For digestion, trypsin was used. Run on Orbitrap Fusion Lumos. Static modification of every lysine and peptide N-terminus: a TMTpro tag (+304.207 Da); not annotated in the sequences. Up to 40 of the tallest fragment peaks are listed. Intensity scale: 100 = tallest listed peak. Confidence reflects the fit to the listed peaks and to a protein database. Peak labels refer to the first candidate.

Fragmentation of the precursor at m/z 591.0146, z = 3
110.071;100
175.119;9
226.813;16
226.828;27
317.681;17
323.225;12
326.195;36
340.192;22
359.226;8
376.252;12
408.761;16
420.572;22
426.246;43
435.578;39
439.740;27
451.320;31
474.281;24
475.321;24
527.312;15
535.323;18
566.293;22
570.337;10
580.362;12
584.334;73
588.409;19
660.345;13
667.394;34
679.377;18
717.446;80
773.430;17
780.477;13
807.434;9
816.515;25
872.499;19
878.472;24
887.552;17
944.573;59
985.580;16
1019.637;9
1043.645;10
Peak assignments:
  451.32 y1 +K
  580.36 y2 +E
  667.39 y3 +S
  780.48 y4 +L
  566.29 b2 +M(ox)N
  679.38 b3 +I
  807.43 b4 +Q
  878.47 b5 +A
Call: M(ox)NIQALLSEK
Conf.: confident
Modified residues: oxidation on M1
Molecular formula: C65[13C]14H137N15[15N]4O23S
Precursor error: +0.7 ppm
Share of listed intensity explained: 16%
Bond coverage: 8 of 9
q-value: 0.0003
Observed mass: 1770.022 Da
Stretches of unproven order: M1-N2